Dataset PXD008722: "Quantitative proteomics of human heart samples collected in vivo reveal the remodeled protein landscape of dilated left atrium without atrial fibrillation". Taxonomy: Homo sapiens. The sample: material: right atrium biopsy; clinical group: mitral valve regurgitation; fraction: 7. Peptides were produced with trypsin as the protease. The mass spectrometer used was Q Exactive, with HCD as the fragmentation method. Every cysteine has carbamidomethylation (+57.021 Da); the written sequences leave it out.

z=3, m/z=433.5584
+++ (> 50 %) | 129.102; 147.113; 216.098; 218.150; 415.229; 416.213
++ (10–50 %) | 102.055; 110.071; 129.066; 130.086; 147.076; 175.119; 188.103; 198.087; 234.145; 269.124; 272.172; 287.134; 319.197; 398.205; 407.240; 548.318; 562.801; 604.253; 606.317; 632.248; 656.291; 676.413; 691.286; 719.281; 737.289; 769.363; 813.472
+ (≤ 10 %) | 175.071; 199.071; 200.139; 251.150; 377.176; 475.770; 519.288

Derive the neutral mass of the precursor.
1297.653 Da [(m/z − 1.00728) × 3].

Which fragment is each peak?
175.119 y1 +R | 272.172 y2 +P | 548.318 y4 +YI | 676.413 y5 +K | 813.472 y6 +H | 407.240 y6 2+ | 475.770 y7 2+ +H | 519.288 y8 2+ +S | 562.801 y9 2+ +S | 606.317 y10 2+ +S | 175.071 b2 +SS | 147.076 a2 | 110.071 H immonium

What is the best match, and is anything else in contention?
SSSSHHKYIPR
Conf.: 0.99